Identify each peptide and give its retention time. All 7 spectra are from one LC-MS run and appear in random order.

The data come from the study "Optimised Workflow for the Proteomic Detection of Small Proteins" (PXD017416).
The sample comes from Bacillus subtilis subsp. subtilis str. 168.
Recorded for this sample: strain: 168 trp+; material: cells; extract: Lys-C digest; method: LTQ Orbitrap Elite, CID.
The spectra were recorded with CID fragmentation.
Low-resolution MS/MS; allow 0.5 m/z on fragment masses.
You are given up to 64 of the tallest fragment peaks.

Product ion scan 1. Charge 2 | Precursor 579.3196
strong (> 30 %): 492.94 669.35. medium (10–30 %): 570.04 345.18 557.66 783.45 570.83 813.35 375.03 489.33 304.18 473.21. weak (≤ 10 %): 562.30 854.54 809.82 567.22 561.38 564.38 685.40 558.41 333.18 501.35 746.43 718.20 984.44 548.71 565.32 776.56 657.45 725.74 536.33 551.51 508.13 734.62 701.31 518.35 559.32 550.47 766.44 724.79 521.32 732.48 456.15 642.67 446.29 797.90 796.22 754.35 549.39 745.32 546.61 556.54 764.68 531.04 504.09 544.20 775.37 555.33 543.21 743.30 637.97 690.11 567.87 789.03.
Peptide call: (carb)-LFANPVQPTK
Estimated confidence: high, 90%
Interpreted peaks: {"669.35": "y6", "345.18": "y3", "783.45": "y7", "813.35": "b7", "489.33": "b4", "304.18": "b2", "473.21": "y4", "854.54": "y8", "685.40": "b6", "766.44": "y7-NH3", "555.33": "y5-NH3"}
Recorded at 100.5 min

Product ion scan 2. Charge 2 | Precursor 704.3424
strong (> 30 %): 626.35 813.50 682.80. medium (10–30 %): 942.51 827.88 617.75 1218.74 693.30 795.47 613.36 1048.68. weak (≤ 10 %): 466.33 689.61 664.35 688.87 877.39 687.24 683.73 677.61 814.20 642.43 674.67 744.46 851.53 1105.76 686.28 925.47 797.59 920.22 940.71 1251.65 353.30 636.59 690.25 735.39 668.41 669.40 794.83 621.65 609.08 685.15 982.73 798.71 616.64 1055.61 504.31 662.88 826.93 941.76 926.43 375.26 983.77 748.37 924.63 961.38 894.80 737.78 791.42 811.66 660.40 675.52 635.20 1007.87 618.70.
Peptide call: (carb)-LPVIFMC(cam)ENNK
Estimated confidence: high, 90%
Interpreted peaks: {"626.35": "y10^2", "942.51": "y7", "795.47": "y6", "613.36": "b5", "466.33": "b4", "664.35": "y5", "744.46": "b6", "925.47": "y7-NH3", "1251.65": "y10", "353.30": "b3", "1055.61": "y8", "504.31": "y4", "926.43": "y7-NH3 iso1", "375.26": "y3"}
Recorded at 144.2 min

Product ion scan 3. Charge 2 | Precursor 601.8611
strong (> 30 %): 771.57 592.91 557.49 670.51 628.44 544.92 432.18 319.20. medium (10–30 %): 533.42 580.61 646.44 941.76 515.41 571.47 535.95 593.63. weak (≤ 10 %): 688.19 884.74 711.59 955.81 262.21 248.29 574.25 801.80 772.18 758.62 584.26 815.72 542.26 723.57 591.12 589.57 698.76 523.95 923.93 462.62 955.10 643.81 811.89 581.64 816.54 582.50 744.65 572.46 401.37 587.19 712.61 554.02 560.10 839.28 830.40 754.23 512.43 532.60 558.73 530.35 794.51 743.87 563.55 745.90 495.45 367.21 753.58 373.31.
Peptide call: (carb)-AFGLTIPLVTK
Estimated confidence: high, 90%
Interpreted peaks: {"771.57": "y7", "592.91": "precursor-H2O^2", "557.49": "y5", "670.51": "y6", "628.44": "b6-H2O", "544.92": "y10^2", "432.18": "b4", "319.20": "b3", "533.42": "b5", "646.44": "b6", "941.76": "y9", "515.41": "b5-H2O", "535.95": "y10-H2O^2", "884.74": "y8", "955.81": "b9", "262.21": "b2", "248.29": "y2", "753.58": "y7-H2O"}
Recorded at 147.6 min

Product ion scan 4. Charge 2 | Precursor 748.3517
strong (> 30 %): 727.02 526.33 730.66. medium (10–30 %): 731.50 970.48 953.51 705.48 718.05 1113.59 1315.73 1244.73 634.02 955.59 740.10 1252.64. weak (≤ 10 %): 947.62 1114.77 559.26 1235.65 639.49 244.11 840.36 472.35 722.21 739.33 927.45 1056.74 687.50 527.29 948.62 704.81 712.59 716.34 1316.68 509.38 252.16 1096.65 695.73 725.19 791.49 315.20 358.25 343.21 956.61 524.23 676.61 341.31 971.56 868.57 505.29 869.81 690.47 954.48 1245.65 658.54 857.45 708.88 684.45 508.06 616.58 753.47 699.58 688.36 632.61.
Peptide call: (carb)-HAMGTSDNIPANPK
Estimated confidence: high, 85%
Interpreted peaks: {"526.33": "y5", "970.48": "b9", "953.51": "b9-NH3", "1113.59": "y11", "1315.73": "y13", "1244.73": "y12", "955.59": "y9", "1252.64": "b12", "1114.77": "y11 iso1", "1235.65": "b12-NH3", "639.49": "y6", "244.11": "y2", "840.36": "b8-NH3", "1056.74": "y10", "527.29": "y5 iso1", "1316.68": "y13 iso1", "509.38": "y5-NH3", "252.16": "b2", "1096.65": "y11-NH3", "358.25": "y3", "956.61": "y9 iso1", "341.31": "y3-NH3", "971.56": "b9 iso1", "868.57": "y8", "954.48": "b9-NH3 iso1", "1245.65": "y12 iso1", "658.54": "y13^2", "857.45": "b8", "753.47": "y7"}
Recorded at 38.1 min

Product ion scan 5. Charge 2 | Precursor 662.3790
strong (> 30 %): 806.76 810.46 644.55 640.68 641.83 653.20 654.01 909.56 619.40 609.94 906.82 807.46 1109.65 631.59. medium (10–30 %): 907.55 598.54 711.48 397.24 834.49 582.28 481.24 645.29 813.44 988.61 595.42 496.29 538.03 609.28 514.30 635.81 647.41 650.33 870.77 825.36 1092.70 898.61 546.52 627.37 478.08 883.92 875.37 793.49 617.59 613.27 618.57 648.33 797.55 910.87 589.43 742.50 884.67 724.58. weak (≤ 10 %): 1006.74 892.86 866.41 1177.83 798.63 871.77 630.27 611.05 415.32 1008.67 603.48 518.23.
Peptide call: TITVVVETYK(carb)K
Estimated confidence: high, 90%
Interpreted peaks: {"810.46": "y6", "653.20": "precursor-H2O^2", "909.56": "y7", "1109.65": "y9", "711.48": "y5", "397.24": "b4-H2O", "582.28": "y4", "481.24": "y3", "988.61": "b9-H2O", "595.42": "b6-H2O", "496.29": "b5-H2O", "514.30": "b5", "742.50": "b7", "415.32": "b4", "1008.67": "y8"}
Recorded at 69.4 min

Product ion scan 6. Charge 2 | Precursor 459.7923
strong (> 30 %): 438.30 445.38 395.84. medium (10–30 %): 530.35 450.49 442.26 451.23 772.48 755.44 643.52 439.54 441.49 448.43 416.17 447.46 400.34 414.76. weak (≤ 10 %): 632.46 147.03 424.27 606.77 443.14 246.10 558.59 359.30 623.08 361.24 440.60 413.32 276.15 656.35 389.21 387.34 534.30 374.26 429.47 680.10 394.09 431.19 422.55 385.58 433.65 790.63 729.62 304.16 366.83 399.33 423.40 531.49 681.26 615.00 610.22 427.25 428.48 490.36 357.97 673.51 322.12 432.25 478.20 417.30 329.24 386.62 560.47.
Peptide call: AGFLK(carb)LVK
Estimated confidence: high, 90%
Interpreted peaks: {"395.84": "y6^2", "530.35": "y4", "772.48": "b7", "755.44": "b7-NH3", "643.52": "y5", "147.03": "y1", "424.27": "y7^2", "246.10": "y2", "359.30": "y3", "276.15": "b3", "656.35": "b6-NH3", "389.21": "b4", "790.63": "y6", "531.49": "y4 iso1", "673.51": "b6", "560.47": "b5"}
Recorded at 78.7 min

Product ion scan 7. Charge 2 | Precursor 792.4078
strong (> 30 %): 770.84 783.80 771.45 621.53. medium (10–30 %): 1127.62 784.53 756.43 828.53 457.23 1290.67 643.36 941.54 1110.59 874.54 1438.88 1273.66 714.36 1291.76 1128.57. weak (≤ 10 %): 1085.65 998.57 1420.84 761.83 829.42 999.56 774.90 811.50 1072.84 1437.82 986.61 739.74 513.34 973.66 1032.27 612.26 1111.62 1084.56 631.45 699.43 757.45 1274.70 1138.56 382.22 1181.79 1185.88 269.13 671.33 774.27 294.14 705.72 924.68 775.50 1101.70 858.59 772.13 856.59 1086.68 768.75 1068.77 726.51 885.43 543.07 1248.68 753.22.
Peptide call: (carb)-LADRSLELGEYFK
Estimated confidence: high, 90%
Interpreted peaks: {"783.80": "precursor-H2O^2", "621.53": "y10^2", "1127.62": "b10", "756.43": "y6", "828.53": "b7", "457.23": "y3", "1290.67": "b11", "643.36": "y5", "941.54": "b8", "1110.59": "b10-NH3", "1273.66": "b11-NH3", "714.36": "y12^2", "1291.76": "b11 iso1", "1128.57": "b10 iso1", "1085.65": "y9", "998.57": "y8 or b9", "1420.84": "b12-NH3", "829.42": "b7 iso1", "811.50": "b7-NH3", "1437.82": "b12", "1111.62": "b10-NH3 iso1", "699.43": "b6", "757.45": "y6 iso1", "1274.70": "b11-NH3 iso1", "294.14": "y2", "1086.68": "y9 iso1", "885.43": "y7"}
Recorded at 127.9 min